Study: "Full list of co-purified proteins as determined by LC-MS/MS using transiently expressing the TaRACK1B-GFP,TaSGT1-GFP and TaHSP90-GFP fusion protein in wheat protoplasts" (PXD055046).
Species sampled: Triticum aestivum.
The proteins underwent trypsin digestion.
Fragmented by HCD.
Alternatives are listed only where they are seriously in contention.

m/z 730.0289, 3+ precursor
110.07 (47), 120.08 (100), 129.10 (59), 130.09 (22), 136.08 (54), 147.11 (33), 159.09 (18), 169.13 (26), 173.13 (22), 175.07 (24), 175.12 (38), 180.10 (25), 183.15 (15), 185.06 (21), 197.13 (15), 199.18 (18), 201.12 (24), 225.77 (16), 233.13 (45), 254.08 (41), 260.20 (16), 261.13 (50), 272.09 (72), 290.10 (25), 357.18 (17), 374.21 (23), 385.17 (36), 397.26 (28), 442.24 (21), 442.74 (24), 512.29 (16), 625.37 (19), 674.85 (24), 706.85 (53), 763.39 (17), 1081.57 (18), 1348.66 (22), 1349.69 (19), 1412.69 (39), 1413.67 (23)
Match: DSSLLM[Oxidation]LPSM[Oxidation]NDNLLDHLK [0.99]
PTMs: oxidation on M6 and oxidation on M10 | Chemical formula: C92H154N24O33S2 | Precursor error: +4.4 ppm | Matched intensity: 48% | Backbone bonds with an ion: 9 of 18 | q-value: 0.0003 | Precursor neutral mass: 2187.065 Da | Residues whose order the peaks leave open: D1-S3, L4-M6, P8-M10, N11-L14
Assigned peaks: [(272.09, "b3-18"), (129.10, "y1-18"), (706.85, "y12(2+)"), (110.07, "imm H"), (1412.69, "y12"), (385.17, "b4-18"), (147.11, "y1"), (397.26, "y3"), (290.10, "b3"), (175.07, "a2"), (674.85, "y12-64(2+)"), (374.21, "internal-LLM[Oxidation]"), (130.09, "y1-17"), (185.06, "b2-18"), (625.37, "y5"), (1081.57, "y9"), (763.39, "y13(2+)"), (512.29, "y4"), (260.20, "y2")]